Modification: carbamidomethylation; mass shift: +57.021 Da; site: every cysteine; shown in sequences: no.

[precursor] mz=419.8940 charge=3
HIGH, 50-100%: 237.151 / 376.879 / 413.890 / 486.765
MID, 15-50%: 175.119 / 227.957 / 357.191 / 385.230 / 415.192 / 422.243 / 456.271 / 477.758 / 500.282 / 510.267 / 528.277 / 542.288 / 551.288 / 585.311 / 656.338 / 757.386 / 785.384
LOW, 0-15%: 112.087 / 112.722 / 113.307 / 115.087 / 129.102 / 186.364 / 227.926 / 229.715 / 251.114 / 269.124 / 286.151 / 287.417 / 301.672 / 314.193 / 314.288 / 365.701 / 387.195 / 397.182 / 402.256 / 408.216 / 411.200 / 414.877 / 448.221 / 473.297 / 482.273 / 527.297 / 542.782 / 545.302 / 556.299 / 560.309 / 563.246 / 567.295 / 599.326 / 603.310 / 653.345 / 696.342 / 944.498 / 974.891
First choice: ERELQEAARR
Match probability: 0.99
Modifications: none | Molecular formula: C50H88N20O18 | Calculated mass: 1256.6585 Da | Share of listed intensity explained: 75% | Protein: Drebrin-like protein (Dbnl, Q62418) | Position in protein: 211-220 | Protein's organism: Mus musculus | Precursor neutral mass: 1256.660 Da | Order not shown by the fragments: A8-R9
Labelled peaks:
| m/z | ion |
|---|---|
| 175.119 | y1 |
| 402.256 | y3 |
| 473.297 | y4 |
| 237.151 | y4^2 |
| 301.672 | y5^2 |
| 365.701 | y6^2 |
| 422.243 | y7^2 |
| 486.765 | y8^2 |
| 376.879 | y9^3 |
| 286.151 | b2 |
| 415.192 | b3 |
| 528.277 | b4 |
| 656.338 | b5 |
| 785.384 | b6 |
| 314.193 | y2-NH3 |
| 385.230 | y3-NH3 |
| 456.271 | y4-NH3 |
| 585.311 | y5-NH3 |
| 357.191 | y6-NH3^2 |
| 477.758 | y8-H2O^2 |
| 556.299 | y9-NH3^2 |
| 269.124 | b2-NH3 |
| 397.182 | b3-H2O |
| 510.267 | b4-H2O |
| 387.195 | a3 |
| 500.282 | a4 |
| 757.386 | a6 |
| 413.890 | precursor-H2O^3 |
| 527.297 | RELQ internal |
| 112.087 | immonium R-NH3 |

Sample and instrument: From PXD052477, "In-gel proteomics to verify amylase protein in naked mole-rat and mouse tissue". Organisms in this study: Mus musculus and Heterocephalus glaber. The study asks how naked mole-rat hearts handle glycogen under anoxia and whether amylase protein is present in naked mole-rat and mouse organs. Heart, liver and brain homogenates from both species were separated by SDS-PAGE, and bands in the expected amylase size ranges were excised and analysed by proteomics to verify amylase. Peptides were produced with trypsin as the protease. Recorded with HCD fragmentation (instrument: Orbitrap Exploris 480).